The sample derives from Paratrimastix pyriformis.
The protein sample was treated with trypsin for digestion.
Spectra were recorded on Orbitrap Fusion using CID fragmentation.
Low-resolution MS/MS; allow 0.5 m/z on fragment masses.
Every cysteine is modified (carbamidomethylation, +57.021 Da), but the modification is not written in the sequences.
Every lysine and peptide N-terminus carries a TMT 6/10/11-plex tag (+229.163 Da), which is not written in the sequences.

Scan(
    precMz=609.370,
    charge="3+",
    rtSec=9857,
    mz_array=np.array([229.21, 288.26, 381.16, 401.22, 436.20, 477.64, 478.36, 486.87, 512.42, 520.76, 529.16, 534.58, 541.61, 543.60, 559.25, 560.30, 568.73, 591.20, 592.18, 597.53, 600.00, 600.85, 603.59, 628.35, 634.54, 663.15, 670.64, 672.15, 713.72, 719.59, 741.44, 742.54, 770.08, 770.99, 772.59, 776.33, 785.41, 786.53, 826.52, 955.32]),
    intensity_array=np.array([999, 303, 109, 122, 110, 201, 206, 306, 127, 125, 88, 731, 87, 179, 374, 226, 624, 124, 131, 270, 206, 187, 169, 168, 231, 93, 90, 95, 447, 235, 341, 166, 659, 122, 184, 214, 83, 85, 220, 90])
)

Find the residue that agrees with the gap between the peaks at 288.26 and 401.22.
Subtraction gives 112.96, which matches the residue mass of leucine or isoleucine (L/I) (113.08).

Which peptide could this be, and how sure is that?
DELGQVTLINILLR
Conf.: 0.99
Not ruled out: none close

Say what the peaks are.
288.26 is y2 +LR | 401.22 is y3 +L | 628.35 is y5 +NI | 478.36 is y8^2+ +TLI | 592.18 is y10^2+ +QV | 772.59 is b5 | 486.87 is b7^2+ +VT | 543.60 is b8^2+ +L | 600.00 is b9^2+ +I | 713.72 is b11^2+ +NI | 770.08 is b12^2+ +L | 826.52 is b13^2+ +L | 534.58 is b8-18^2+ | 559.25 is a3 | 741.44 is y6 or y13^2+ | 603.59 is precursor-18^3+

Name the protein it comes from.
26S proteasome non-ATPase regulatory subunit 3 (PAPYR_5327, A0ABQ8UKQ9), residues 250 to 263.

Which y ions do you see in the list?
y2, y3, y5, y8 and y10.

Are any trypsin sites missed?
The peptide contains none.